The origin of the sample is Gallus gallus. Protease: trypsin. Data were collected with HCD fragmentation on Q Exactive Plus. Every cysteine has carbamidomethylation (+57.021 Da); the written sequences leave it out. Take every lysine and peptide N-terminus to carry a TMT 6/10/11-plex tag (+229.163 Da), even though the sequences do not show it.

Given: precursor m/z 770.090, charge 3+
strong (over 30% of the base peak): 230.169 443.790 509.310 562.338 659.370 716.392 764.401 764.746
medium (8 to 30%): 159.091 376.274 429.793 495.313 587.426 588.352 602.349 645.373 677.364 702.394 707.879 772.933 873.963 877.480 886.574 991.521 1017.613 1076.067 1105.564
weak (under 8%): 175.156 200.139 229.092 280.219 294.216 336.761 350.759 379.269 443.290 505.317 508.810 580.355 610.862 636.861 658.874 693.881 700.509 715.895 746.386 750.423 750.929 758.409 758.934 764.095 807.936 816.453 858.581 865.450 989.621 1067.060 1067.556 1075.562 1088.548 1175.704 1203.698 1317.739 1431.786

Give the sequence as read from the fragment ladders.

Precursor at m/z 770.090 and 3+, hence neutral mass 2307.248 Da.

The y ions, taken from the C-terminus, build up from water plus a proton (19.018):
y1 376.274: +357.256 = K(+229.16)
y2 505.317: +129.043 = E
y3 562.338: +57.021 = G
y4 677.364: +115.026 = D
y5 764.401: +87.037 = S
y6 877.480: +113.079 = L/I
y7 991.521: +114.041 = N
y8 1105.564: +114.043 = N
Remaining mass between the last y ion and MH+: 1202.69 = unidentified residues

b ladder from the N-terminus, baseline proton = 1.007:
b1 587.426: +586.419 = K(+229.16) with the terminal +229.16
b2 700.509: +113.083 = L/I
b 886.574: +186.065 = a gap that fits W, or A + D, or E + G (order open)
b 1017.613: +131.039 = M
b 1203.698: +186.085 = W
b 1317.739: +114.041 = N
b 1431.786: +114.047 = N

The steps fix KL[gap 186.065]MWNNLSDGEK, where a mass stands for residues that they leave open. L stands for leucine or isoleucine, which have the same mass.

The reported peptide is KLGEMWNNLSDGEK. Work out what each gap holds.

186.065 Da is GE, whose residues add up to 186.064.
Peptide mass: 2307.250 Da (calculated).

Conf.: 99%
Assigned peaks: [(376.274, "y(1)"), (505.317, "y(2)"), (562.338, "y(3)"), (677.364, "y(4)"), (764.401, "y(5)"), (877.480, "y(6)"), (991.521, "y(7)"), (1105.564, "y(8)"), (587.426, "b(1)"), (294.216, "b(1)^2"), (700.509, "b(2)"), (350.759, "b(2)^2"), (379.269, "b(3)^2"), (886.574, "b(4)"), (443.790, "b(4)^2"), (1017.613, "b(5)"), (509.310, "b(5)^2"), (1203.698, "b(6)"), (602.349, "b(6)^2"), (1317.739, "b(7)"), (659.370, "b(7)^2"), (1431.786, "b(8)"), (716.392, "b(8)^2"), (772.933, "b(9)^2"), (816.453, "b(10)^2"), (873.963, "b(11)^2"), (746.386, "y(5)-H2O"), (1088.548, "y(8)-NH3"), (707.879, "b(8)-NH3^2"), (807.936, "b(10)-NH3^2"), (865.450, "b(11)-NH3^2"), (858.581, "a(4)"), (989.621, "a(5)"), (1175.704, "a(6)"), (229.092, "NN internal"), (159.091, "imm W"), (230.169, "tag ion")]